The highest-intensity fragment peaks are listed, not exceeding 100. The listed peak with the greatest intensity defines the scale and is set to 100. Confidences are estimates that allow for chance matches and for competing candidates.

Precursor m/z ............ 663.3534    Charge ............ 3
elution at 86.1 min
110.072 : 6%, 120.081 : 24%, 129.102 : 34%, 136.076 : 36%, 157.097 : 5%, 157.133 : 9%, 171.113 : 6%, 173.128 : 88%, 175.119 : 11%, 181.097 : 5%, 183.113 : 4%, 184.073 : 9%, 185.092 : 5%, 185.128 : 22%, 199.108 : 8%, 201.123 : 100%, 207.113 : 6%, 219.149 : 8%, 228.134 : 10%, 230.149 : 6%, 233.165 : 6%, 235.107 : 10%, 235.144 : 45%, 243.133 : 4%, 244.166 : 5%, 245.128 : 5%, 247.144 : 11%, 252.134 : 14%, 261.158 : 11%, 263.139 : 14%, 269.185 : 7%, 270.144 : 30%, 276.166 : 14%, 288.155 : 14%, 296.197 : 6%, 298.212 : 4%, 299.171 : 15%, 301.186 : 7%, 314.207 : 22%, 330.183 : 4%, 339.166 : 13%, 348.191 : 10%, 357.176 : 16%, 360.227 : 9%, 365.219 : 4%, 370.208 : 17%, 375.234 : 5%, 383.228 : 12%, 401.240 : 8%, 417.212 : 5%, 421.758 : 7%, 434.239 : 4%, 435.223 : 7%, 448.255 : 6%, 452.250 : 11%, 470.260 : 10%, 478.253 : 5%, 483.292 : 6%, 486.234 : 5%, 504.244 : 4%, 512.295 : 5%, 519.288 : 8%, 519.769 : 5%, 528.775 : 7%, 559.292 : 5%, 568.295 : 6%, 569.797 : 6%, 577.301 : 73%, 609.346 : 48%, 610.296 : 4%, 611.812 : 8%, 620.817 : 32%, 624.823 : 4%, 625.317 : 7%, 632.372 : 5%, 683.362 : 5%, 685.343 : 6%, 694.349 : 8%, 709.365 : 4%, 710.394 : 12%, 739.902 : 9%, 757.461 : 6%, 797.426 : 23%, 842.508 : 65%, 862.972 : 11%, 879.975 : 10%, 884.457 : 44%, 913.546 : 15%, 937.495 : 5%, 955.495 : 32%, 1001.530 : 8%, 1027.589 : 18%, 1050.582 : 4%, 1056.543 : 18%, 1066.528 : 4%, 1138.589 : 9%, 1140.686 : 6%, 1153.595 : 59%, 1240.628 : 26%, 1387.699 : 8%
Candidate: SLLSSLFSPTASSTPHVTR
Probability: 99%
Monoisotopic mass: 1987.0375 Da
Mass error: +0.5 ppm
Intensity explained: 61%
Bonds covered: 16 of 18
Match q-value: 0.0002
Protein: Uncharacterized conserved protein (A0A0F7SF54)
Residues: 22-40
Protein's organism: Phaffia rhodozyma
Stretches of unproven order: S1-L2, S5-L6
Peak annotations:
201.123: b2
173.128: a2
577.301: y11++
1153.595: y11
609.346: y5
884.457: y8
620.817: y12++
955.495: y9
270.144: int(PTA)
1240.628: y12
120.081: F immonium
797.426: y7
314.207: b3
1056.543: y10
357.176: int(SPTA)
288.155: int(LSS)
276.166: y2
252.134: int(PTA-H2O)
710.394: y6
383.228: b4-H2O
261.158: int(LF)
175.119: y1
235.107: int(FS)
348.191: int(SLF)
470.260: b5-H2O
611.812: y12-H2O++
199.108: int(PT)
1387.699: y13
694.349: y13++
401.240: b4
528.775: y10++
435.223: int(SSLF)
171.113: int(PT-CO)
110.072: H immonium
568.295: y11-H2O++
296.197: b3-H2O
233.165: int(LF-CO)
207.113: int(FS-CO)
685.343: y13-H2O++
181.097: int(PT-H2O)
519.769: y10-H2O++
185.092: int(SP)
478.253: y9++
157.097: int(SP-CO)
512.295: y4
375.234: y3
330.183: int(SLF-H2O)
183.113: b2-H2O
Likely interfering peptide: IALNAPLLSLSGR/2 at m/z 662.90, with b2 185.128, b3 298.212, b5 483.292, y5 519.288, y6 632.372, y8 842.508, y9 913.546, y10 1027.589

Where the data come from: The sample was sourced from Phaffia rhodozyma. Sample details: strain: CBS 6938; material: cells; time: 12 h culture; extract: K-ε-GG ubiquitin remnant peptide enrichment. Proteins were digested with trypsin. Spectra from Q Exactive HF-X, fragmentation method HCD.